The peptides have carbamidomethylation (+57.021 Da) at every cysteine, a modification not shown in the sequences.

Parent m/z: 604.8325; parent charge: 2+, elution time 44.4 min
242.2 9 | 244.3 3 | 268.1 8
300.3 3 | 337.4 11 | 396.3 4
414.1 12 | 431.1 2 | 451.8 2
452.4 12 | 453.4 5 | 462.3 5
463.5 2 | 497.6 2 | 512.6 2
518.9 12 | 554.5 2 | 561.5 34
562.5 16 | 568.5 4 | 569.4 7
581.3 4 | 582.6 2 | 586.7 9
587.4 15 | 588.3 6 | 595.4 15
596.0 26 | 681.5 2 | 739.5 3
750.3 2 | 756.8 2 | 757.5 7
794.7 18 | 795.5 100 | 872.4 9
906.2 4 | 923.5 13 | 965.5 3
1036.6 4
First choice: ATIQPVFDPSK(+6.02)
Confidence in the match: 99%
Runners-up: none close
Mods: a heavy SILAC label on K11; Elemental formula: C49[13C]6H87N13O17; Monoisotopic mass: 1207.6544 Da; Error: -3.3 ppm; Explained intensity: 60%; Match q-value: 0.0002; From protein: Filamin-C (Flnc, Q8VHX6); Protein positions: 1148-1158; Taxon: Mus musculus; Observed mass: 1207.650 Da
Fragment annotation:
b3-18: 268.1
y5^2: 300.3
y3: 337.4
b4-18: 396.3
b4: 414.1
y4: 452.4
y8^2: 462.3
y9^2: 518.9
y10^2: 569.4
y5-18: 581.3
p-18^2: 596.0
y6-17: 681.5
b7-18: 739.5
b7: 757.5
y7: 795.5
b8: 872.4
y8: 923.5
y9: 1036.6

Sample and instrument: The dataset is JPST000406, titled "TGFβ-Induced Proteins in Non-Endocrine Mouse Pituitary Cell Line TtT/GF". Sample from Mus musculus. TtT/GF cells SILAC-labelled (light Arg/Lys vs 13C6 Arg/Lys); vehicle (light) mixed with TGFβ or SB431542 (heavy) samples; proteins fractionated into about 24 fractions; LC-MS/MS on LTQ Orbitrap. Conditions of this sample: strain: TtT/GF; material: cultured cells; silac mix: vehicle (light) and TGFβ (heavy); fraction: fraction 11. The enzyme used for digestion was trypsin. The spectra were recorded on LTQ Orbitrap. Fragment tolerance: 0.5 m/z.